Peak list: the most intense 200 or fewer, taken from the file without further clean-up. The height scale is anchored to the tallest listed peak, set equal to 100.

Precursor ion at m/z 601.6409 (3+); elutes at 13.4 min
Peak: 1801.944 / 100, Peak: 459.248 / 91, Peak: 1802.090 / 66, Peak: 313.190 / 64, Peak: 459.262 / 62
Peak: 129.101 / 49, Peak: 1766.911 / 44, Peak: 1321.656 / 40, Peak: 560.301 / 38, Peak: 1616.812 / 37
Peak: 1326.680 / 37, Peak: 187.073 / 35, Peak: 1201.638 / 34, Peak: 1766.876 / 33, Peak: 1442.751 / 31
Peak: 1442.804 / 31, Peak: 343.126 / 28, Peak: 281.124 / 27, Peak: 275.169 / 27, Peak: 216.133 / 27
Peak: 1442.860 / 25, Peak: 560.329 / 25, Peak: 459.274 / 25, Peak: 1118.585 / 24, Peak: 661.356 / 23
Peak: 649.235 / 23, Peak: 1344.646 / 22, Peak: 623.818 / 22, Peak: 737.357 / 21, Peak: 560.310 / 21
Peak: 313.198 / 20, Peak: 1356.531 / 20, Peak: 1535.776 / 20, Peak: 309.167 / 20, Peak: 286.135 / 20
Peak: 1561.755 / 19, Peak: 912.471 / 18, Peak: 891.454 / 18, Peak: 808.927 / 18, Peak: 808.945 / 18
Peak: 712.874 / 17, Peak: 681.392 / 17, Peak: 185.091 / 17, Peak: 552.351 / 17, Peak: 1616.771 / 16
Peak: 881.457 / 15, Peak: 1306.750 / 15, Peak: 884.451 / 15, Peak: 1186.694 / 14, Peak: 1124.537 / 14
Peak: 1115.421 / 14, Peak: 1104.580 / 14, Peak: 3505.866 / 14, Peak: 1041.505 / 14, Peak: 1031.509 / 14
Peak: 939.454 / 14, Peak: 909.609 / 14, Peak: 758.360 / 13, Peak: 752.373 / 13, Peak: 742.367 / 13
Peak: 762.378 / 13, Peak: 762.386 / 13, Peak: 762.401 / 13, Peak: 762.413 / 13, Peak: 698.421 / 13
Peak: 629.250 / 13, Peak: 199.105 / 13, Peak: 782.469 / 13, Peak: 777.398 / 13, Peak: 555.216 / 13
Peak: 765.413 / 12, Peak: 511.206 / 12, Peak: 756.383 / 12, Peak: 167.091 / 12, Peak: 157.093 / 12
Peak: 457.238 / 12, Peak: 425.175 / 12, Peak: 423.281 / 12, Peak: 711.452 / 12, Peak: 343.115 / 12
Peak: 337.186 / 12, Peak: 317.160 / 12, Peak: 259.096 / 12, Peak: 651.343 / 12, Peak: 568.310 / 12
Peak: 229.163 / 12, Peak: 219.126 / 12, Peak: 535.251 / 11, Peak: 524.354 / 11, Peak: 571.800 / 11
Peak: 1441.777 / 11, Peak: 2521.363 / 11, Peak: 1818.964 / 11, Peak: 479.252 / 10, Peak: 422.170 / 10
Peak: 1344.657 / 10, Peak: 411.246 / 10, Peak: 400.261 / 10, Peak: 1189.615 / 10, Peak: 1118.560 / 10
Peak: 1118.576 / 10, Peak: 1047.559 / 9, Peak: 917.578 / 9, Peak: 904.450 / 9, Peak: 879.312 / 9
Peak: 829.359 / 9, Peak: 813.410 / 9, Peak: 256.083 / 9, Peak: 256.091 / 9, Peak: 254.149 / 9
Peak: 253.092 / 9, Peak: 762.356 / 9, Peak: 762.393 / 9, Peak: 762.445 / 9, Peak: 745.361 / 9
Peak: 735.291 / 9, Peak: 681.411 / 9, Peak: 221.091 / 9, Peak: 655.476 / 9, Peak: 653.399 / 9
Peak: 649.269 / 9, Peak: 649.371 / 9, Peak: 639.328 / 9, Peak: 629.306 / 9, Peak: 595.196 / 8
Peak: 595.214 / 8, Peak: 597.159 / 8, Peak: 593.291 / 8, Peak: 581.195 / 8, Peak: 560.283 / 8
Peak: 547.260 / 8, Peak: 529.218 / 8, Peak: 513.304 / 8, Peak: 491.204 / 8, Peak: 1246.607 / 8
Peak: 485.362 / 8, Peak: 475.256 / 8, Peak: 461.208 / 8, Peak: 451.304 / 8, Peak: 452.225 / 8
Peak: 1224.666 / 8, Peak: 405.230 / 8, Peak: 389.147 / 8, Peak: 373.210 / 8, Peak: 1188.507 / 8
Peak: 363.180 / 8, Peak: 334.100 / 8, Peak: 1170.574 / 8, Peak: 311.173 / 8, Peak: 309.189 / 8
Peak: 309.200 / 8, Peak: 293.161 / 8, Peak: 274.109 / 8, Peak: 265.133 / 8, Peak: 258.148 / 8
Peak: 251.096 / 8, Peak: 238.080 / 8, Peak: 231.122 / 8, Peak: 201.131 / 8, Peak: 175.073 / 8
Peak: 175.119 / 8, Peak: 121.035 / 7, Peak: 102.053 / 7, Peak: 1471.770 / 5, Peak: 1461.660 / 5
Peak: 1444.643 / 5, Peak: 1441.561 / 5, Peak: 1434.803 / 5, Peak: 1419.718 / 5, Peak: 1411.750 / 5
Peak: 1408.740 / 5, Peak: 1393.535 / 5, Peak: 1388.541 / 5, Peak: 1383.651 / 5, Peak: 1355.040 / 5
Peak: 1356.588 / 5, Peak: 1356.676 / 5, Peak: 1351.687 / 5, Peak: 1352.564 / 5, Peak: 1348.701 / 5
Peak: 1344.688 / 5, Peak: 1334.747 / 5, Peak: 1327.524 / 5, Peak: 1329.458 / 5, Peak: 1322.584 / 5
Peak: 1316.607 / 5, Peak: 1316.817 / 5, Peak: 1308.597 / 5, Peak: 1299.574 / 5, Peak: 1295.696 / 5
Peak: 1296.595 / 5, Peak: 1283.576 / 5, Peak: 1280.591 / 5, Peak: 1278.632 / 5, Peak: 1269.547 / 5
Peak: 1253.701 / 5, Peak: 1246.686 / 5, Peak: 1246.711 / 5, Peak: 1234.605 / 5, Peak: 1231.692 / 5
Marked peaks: 102.05 imm. E, 187.07 b2, 256.09 b3-H2O, 258.15 y2-NH3, 274.11 b3, 275.17 y2, 286.14 internal-GVE, 313.19 internal-PSK, 343.13 b4-H2O, 459.26 y4, 552.35 internal-PVKAGV, 560.30 y5, 571.80 b12++, 623.82 y12++, 661.36 y6, 712.87 b15-NH3++, 745.36 y7-NH3, 756.38 b8, 762.40 y7, 765.41 y15++, 808.93 y16++, 813.41 b9, 891.45 y8, 912.47 b10, 1041.51 b11, 1047.56 y10, 1118.56 y11, 1124.54 b12-H2O, 1246.69 y12, 1326.68 b14-H2O, 1344.66 b14, 1442.80 y14, 1616.81 y16
ID: ADSSPVKAGVETTTPSKQ (99%)
Molecular formula: C75H127N21O30
Calculated monoisotopic mass: 1801.9058 Da
Matched intensity: 24%
Cleavages seen: 13 of 17
Precursor neutral mass: 1801.901 Da
Order not shown by the fragments: A1-D2, P5-V6, P15-S16, K17-Q18

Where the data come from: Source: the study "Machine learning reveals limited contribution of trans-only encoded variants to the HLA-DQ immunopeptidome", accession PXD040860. Organism of origin: Homo sapiens. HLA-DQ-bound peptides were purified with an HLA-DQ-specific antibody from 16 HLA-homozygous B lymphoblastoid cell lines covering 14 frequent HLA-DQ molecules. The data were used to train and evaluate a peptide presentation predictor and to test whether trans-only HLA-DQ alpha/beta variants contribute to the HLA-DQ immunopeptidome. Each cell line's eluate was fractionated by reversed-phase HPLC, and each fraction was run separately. HLA-DQ affinity purification with SPVL3 antibody from cell pellets, acid elution, offline C18 RP-HPLC fractionation at pH 2 (2-min fractions), with iRT peptides added; nanoLC C18 gradient, TripleTOF 5600, positive mode IDA with CID. Experimental condition: run type: fraction series; strain: IHW09043; material: HLA-homozygous B lymphoblastoid cells; medium: RPMI with 15% fetal bovine serum and sodium pyruvate; extract: HLA-DQ-bound peptides (SPVL3 antibody affinity eluate); fraction: RP-HPLC fraction 16. Note that the peptides were measured with no protease digestion. The data come from TripleTOF 5600.